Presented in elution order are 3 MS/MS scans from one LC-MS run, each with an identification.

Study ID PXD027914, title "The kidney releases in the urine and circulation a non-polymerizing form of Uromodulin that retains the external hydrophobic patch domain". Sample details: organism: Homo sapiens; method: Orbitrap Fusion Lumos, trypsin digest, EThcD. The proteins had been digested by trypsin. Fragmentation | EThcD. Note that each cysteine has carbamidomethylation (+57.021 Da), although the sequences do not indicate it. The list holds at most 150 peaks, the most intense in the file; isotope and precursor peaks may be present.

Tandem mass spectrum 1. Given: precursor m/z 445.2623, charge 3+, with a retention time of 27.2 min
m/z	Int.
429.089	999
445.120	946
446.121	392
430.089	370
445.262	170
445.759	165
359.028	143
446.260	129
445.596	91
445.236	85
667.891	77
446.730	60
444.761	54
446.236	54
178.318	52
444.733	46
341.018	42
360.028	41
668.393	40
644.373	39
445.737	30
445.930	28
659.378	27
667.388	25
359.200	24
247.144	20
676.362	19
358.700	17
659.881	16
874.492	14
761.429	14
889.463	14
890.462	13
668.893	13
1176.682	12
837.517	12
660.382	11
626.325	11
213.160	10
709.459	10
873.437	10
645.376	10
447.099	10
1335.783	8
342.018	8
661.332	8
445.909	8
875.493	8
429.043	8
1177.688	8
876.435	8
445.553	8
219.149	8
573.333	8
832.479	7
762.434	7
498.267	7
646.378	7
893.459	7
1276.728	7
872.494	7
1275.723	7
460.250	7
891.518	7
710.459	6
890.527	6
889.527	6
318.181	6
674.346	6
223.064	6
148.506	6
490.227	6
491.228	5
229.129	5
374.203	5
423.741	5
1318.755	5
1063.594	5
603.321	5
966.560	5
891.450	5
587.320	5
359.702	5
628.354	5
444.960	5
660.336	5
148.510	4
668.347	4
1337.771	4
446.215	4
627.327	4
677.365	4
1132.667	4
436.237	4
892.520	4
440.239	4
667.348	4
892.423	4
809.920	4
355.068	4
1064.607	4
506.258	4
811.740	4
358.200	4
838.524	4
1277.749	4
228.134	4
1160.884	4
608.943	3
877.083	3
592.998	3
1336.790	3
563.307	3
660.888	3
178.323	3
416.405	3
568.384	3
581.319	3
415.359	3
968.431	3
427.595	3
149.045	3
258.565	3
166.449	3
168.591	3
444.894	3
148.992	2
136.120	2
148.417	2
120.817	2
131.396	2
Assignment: HTLEAGRPAILR
How sure: 90%
Alternatives: nothing close
Interpreted peaks: 374.203 b7-H2O 2+, 440.239 c8 2+, 445.262 precursor 3+, 445.596 precursor 3+ iso1, 498.267 c4, 626.325 c6, 627.327 c6 iso1, 667.388 precursor 2+, 709.459 z6, 710.459 z6 iso1, 837.517 z8, 838.524 z8+H, 966.560 z9, 1063.594 c10, 1064.607 c10 iso1, 1176.682 c11, 1177.688 c11 iso1

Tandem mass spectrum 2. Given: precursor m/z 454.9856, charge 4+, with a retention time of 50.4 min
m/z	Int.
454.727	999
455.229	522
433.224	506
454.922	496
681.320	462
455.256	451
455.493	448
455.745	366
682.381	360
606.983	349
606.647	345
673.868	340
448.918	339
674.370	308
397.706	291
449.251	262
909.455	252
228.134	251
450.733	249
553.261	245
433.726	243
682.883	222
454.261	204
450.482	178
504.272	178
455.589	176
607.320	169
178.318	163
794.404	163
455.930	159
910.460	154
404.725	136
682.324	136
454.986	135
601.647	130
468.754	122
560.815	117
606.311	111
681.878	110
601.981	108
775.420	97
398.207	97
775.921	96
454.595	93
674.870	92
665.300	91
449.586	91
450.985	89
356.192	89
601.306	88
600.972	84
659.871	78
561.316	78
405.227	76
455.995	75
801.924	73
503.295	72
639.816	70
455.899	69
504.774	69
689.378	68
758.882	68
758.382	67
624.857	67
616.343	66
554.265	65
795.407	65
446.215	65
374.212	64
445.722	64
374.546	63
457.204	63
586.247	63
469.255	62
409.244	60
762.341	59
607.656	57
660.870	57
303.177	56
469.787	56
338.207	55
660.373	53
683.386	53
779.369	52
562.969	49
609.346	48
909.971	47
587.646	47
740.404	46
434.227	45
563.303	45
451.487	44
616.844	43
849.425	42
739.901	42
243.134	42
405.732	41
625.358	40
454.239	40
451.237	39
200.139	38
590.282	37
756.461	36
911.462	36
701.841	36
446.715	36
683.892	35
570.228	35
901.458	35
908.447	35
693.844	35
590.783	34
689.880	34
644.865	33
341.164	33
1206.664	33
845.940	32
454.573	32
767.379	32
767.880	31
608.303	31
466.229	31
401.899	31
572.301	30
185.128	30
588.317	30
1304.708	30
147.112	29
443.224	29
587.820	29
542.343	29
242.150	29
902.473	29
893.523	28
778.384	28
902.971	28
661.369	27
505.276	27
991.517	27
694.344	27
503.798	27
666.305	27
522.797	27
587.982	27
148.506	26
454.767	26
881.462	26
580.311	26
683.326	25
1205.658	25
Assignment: ERLSVAHVLPEETAHE
How sure: 99%
Alternatives: nothing close
Interpreted peaks: 303.177 c2, 450.482 precursor-H2O 4+, 450.733 precursor-NH3 4+, 450.985 precursor-NH3 4+ iso1, 451.237 precursor-NH3 4+ iso2, 451.487 precursor-NH3 4+ iso3, 454.986 precursor 4+, 457.204 y4, 503.295 c4, 562.969 c15 3+, 563.303 c15 3+ iso1, 570.228 z5, 586.247 y5, 606.311 precursor 3+, 616.343 b11 2+, 616.844 b11 2+ iso1, 624.857 c11 2+, 625.358 c11 2+ iso1, 689.378 c12 2+, 689.880 c12 2+ iso1, 701.841 z13 2+, 739.901 c13 2+, 740.404 c13 2+ iso1, 758.382 z14 2+, 758.882 z14 2+ iso1, 775.420 c14 2+, 775.921 c14 2+ iso1

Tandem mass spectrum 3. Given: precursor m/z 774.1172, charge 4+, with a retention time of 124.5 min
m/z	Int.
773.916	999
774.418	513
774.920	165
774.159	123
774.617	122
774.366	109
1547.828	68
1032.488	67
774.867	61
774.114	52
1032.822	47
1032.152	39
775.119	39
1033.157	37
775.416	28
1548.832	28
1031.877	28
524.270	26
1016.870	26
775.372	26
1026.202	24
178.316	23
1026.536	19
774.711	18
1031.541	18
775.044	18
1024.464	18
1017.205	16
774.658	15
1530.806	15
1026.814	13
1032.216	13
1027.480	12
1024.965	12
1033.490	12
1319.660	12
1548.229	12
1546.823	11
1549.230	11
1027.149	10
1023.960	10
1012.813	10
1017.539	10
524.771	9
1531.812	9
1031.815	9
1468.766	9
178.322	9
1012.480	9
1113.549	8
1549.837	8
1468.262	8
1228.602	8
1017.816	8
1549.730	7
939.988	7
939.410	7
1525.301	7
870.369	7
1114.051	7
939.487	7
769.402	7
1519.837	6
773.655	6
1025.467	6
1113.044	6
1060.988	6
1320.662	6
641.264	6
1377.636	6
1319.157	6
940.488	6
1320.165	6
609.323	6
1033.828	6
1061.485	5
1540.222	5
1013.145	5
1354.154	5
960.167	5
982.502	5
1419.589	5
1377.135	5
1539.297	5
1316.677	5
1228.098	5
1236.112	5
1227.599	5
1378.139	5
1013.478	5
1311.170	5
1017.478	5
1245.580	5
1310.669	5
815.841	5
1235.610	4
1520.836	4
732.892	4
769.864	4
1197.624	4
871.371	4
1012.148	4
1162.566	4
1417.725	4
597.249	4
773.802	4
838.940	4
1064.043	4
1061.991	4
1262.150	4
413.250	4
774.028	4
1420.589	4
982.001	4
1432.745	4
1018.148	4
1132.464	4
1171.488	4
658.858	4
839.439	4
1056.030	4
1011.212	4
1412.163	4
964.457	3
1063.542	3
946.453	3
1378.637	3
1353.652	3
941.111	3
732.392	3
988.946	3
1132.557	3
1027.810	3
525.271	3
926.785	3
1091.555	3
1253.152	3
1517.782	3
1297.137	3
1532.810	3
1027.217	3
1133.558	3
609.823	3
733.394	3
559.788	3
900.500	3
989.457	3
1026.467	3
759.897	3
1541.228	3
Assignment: ADADNHGATDFTWDLFVVAGNPGVHAGNPK
How sure: 99%
Alternatives: nothing close
Interpreted peaks: 524.270 y11 2+, 524.771 y11 2+ iso1, 525.271 y11 2+ iso2, 559.788 y12 2+, 609.323 y13 2+, 609.823 y13 2+ iso1, 641.264 c6, 658.858 y14 2+, 732.392 y15 2+, 732.892 y15 2+ iso1, 733.394 y15 2+ iso2, 769.864 precursor-NH3 4+, 774.114 precursor 4+, 774.366 precursor 4+ iso1, 774.617 precursor 4+ iso2, 774.867 precursor 4+ iso3, 815.841 b15 2+, 870.369 c9, 871.371 c9 iso1, 939.487 y18 2+, 939.988 y18 2+ iso1, 940.488 y18 2+ iso2, 964.457 z28 3+, 982.001 z19 2+, 982.502 z19 2+ iso1, 1031.815 precursor 3+, 1060.988 c20 2+, 1061.485 c20 2+ iso1, 1061.991 c20 2+ iso2, 1063.542 y20 2+, 1064.043 y20 2+ iso1, 1113.044 z21 2+, 1113.549 z21 2+ iso1, 1114.051 z21 2+ iso2, 1132.464 c11, 1162.566 y22-H2O 2+, 1227.599 z24 2+, 1228.098 z24 2+ iso1, 1228.602 z24 2+ iso2, 1235.610 y24 2+, 1236.112 y24 2+ iso1, 1377.135 c27 2+, 1377.636 c27 2+ iso1, 1378.139 c27 2+ iso2, 1378.637 c27 2+ iso3, 1419.589 c13, 1420.589 c13 iso1